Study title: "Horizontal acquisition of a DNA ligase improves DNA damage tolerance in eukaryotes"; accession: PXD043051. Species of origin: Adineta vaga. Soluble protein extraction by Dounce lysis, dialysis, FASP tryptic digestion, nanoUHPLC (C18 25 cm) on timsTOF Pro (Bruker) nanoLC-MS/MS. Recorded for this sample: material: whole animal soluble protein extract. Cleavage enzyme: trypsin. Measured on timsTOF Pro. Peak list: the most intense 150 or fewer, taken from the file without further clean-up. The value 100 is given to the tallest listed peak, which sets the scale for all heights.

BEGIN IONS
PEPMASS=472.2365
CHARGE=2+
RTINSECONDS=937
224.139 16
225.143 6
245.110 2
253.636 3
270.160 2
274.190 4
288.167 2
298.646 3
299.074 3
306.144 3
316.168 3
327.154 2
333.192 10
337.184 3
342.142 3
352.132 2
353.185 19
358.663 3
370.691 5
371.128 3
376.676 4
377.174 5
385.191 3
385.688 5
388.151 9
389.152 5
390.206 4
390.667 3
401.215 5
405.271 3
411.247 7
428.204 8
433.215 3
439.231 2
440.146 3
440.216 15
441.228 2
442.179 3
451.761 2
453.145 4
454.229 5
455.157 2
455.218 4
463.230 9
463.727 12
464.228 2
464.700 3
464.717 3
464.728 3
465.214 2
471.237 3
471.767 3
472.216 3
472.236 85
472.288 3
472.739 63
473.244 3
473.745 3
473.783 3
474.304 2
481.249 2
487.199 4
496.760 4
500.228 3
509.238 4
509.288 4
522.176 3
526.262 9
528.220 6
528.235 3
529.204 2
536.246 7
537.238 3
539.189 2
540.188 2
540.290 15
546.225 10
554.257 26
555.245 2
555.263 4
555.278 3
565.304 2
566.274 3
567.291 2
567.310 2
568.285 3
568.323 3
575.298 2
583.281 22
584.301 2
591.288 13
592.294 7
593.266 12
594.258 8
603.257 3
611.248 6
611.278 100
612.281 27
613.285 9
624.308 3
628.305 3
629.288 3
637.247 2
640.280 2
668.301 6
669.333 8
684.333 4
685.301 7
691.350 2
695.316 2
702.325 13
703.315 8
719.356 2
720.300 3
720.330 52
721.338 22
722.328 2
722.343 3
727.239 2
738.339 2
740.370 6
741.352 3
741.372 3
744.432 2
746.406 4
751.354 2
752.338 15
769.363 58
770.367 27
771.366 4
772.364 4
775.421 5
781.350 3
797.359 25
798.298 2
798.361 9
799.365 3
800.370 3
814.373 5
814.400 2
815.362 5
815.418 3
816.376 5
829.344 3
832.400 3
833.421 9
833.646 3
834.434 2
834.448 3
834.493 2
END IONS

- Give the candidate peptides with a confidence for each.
  (pyro)-QLQSNGWK
How sure: high, 85%
Competing matches: none of these - very low, 15%

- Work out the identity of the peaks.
  333.192: y2
591.288: y5
353.185: b3
440.216: b4
554.257: b5
611.278: b6
797.359: b7
316.168: y2-NH3
702.325: y6-NH3
536.246: b5-H2O
593.266: b6-H2O
594.258: b6-NH3
526.262: a5
583.281: a6
769.363: a7
463.230: parent-H2O 2+
463.727: parent-NH3 2+
472.236: parent 2+
464.228: parent-NH3 2+ 13C
472.739: parent 2+ 13C
473.244: parent 2+ 13C2
473.745: parent 2+ 13C3
555.263: b5 13C
592.294: y5 13C
612.281: b6 13C
613.285: b6 13C2
770.367: a7 13C
771.366: a7 13C2
772.364: a7 13C3
798.361: b7 13C
799.365: b7 13C2
800.370: b7 13C3

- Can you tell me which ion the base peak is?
  m/z 611.278 is assigned as b6, that is, the first 6 residues (QLQSNG), charge 1+.

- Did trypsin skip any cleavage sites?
  There are none.

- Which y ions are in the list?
  y2 and y5.